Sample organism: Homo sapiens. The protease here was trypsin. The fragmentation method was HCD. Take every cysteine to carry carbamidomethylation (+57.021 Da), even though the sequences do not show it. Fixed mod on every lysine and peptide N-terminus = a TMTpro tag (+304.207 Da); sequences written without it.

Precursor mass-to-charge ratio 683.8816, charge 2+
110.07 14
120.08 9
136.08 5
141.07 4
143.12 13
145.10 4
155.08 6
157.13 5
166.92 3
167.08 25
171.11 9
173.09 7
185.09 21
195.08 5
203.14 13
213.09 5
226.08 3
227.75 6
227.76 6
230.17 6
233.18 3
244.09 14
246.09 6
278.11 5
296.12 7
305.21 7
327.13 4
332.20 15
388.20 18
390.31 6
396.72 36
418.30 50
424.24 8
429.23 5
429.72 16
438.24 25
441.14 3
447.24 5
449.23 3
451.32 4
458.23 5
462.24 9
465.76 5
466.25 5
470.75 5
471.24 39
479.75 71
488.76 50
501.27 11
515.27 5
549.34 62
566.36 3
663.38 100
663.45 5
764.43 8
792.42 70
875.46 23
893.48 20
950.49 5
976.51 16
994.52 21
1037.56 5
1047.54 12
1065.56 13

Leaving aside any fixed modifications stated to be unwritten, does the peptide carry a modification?
No reportable modification.

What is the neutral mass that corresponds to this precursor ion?
(m/z − 1.00728) × 2 = 1365.749 Da.

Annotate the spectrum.
y2 +AL	203.14
b1 +L	418.30
b2 +M	549.34
b3 +N	663.38
b4 +E	792.42
b5 +T	893.48
b6 +T	994.52
b7 +A	1065.56
b5-H2O	875.46
b6-H2O	976.51
b7-H2O	1047.54
a1	390.31
a4	764.43
a7	1037.56
int AV-CO	143.12
int TA-CO	145.10
int TA-H2O	155.08
int AV	171.11
int TA	173.09
int NE-H2O	226.08
int NE	244.09
int MN	246.09
tag ion	305.21

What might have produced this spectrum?
LMNETTAVAL
ID confidence: confident

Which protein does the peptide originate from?
Heat shock 70 kDa protein 4L (HSPA4L, O95757), residues 170 to 179 (not unique: other genes encoding it, 1).

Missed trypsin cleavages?
Zero.